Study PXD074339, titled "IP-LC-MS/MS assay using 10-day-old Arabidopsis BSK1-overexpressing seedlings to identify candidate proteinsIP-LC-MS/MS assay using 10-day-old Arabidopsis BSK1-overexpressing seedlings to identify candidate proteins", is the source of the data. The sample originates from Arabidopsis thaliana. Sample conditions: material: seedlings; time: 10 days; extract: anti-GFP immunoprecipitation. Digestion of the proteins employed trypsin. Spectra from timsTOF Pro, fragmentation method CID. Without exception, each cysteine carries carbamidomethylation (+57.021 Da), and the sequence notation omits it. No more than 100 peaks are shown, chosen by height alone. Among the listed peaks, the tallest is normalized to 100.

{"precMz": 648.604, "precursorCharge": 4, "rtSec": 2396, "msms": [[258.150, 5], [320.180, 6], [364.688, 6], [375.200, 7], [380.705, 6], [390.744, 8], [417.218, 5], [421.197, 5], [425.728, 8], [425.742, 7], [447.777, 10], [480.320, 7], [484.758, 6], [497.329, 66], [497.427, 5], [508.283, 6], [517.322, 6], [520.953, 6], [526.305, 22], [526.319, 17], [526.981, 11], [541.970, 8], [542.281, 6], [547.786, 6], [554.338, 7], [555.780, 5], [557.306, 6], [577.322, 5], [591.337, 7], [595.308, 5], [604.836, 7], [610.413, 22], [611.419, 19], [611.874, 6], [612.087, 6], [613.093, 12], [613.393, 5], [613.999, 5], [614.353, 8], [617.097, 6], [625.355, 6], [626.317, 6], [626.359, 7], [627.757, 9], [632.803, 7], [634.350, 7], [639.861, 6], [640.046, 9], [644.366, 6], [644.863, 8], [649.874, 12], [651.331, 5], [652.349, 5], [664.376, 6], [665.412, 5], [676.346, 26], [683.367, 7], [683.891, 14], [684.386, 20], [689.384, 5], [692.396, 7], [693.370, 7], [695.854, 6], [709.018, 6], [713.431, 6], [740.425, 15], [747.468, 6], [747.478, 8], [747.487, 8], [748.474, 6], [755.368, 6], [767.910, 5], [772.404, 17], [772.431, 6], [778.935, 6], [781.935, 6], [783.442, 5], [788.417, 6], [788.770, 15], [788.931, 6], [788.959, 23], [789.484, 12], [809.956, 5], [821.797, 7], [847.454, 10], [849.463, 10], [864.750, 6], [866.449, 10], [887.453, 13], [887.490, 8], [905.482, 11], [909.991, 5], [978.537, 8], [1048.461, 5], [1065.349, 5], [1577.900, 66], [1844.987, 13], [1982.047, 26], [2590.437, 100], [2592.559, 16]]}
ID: GAVYREPNKPLTIEEFHIPRPK
Probability: 0.99
Also possible: -
Chemical formula: C119H187N33O32 | Order not fixed by the main ion series: G1-A2, Y4-E6, P7-N8, T12-E15, P19-R20, P21-K22
Peak assignments:
497.329: y4
610.413: y5 +I
747.468: y6 +H
447.777: y7(2+) +F
683.891: y11(2+)
740.425: y12(2+) +L
788.959: y13(2+) +P
526.305: y13(3+)
788.770: y19(3+)
821.797: y20(3+) +V
676.346: b6
887.453: b8 +PN
508.283: b9(2+) +K
849.463: b15(2+)
1844.987: b16 +F
1982.047: b17 +H
783.442: b20(3+) +IPR
604.836: b11-NH3(2+)
644.366: p-NH3(4+)
684.386: y11(2+)+i